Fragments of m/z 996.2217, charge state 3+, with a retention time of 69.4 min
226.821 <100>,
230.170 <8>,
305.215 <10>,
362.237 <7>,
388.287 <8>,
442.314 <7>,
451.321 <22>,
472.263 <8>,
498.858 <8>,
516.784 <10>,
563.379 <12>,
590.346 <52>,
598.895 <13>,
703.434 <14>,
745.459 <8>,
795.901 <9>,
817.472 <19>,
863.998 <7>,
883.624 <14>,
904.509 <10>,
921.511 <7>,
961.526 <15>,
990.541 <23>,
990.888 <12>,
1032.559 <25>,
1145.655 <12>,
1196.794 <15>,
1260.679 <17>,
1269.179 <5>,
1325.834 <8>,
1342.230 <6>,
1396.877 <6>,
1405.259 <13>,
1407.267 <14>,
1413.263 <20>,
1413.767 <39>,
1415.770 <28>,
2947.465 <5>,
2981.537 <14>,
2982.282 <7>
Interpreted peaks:
mz,ion
451.321,y1
883.624,y2
442.314,y2^2
498.858,y3^2
563.379,y4^2
1196.794,y5
598.895,y5^2
1325.834,y6
1396.877,y7
863.998,y10^2
921.511,y11^2
362.237,b1
590.346,b3
703.434,b4
817.472,b5
904.509,b6
961.526,b7
1032.559,b8
1145.655,b9
1260.679,b10
990.541,parent-17^3
305.215,cleaved tag
Hits:
  [TMTpro]-GLDINSGALDSNEAEAEIK[TMTpro]K[TMTpro], probability 0.99
Elemental formula: C110[13C]21H219N27[15N]6O44
Intensity explained: 51%
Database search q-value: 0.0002
Residues the ladder does not order: L2-D3, S11-E13

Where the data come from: The peptides come from proteins digested with trypsin. The experiment used Orbitrap Fusion Lumos as its mass spectrometer.